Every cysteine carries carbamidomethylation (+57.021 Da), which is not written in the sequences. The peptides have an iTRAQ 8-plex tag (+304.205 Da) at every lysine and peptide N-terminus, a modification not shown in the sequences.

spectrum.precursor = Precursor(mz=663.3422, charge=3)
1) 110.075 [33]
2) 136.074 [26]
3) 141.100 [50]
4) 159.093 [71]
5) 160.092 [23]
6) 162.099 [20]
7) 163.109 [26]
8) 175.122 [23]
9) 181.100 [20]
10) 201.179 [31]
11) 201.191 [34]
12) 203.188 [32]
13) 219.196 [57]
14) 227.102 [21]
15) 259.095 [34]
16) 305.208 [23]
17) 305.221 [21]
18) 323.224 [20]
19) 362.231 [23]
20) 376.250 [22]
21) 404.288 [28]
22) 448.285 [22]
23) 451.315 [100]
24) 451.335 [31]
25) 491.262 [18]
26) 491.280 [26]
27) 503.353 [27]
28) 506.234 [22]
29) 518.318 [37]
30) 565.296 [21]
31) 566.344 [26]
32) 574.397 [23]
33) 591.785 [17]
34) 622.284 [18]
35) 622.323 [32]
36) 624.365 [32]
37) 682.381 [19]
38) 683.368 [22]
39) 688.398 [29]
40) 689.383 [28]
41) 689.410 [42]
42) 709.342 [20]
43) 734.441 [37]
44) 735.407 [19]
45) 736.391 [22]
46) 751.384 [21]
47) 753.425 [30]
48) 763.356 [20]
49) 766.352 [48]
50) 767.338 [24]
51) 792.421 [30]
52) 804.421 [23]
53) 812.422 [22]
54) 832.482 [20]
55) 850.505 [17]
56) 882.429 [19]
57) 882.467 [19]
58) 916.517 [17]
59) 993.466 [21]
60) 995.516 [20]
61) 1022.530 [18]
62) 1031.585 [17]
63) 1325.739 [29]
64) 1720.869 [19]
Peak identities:
  175.122 y1+
  491.262 y5+
  709.342 y7+
  766.352 y8+
  993.466 y10+
  362.231 b1+
  491.280 b2+
  622.323 b3+
  735.407 b4+
  882.429 b5+
  995.516 b6+
ID: GEMLM[+15.9949]LNIGSMSTGAR (prob. 99%)
PTMs: oxidation on M5
Elemental formula: C74[13C]7H142N23[15N]O27S3
Backbone bonds with an ion: 10 of 15
Source protein: protein-synthesizing GTPase (Ahy_A03g010985, A0A445DP66)
Species: Arachis hypogaea
Measured neutral mass: 1987.005 Da
Residues the ladder does not order: N7-I8, S10-M11, S12-A15

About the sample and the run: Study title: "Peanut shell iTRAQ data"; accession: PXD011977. The sample analysed here came from Arachis hypogaea. Sample details: run type: fraction series; material: shell; extract: high-pH reversed-phase peptide fraction; itraq channels: mixed treatment conditions. Protease: trypsin. Measured on TripleTOF 5600.